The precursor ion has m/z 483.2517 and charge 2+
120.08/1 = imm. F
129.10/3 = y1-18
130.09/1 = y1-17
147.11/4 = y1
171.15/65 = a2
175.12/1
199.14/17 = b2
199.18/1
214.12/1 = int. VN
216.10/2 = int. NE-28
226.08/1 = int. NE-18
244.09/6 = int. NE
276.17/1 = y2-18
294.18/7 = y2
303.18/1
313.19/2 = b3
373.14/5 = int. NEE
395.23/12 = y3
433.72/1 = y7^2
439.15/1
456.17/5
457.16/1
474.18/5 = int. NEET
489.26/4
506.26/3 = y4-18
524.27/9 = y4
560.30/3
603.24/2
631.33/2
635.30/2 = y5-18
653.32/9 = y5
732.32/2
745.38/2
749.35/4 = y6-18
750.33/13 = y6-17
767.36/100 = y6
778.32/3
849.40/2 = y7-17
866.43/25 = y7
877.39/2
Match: VVNEETFK, probability 99%
Modifications: none
Theoretical neutral mass: 964.4866 Da
Cleavages seen: 7 of 7
Protein match: Kv channel-interacting protein 4 (KCNIP4, Q6PIL6)
Location: 102-109
Neutral mass: 964.489 Da
Order not shown by the fragments: none

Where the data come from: organism=Homo sapiens. Note that fragmentation was by HCD.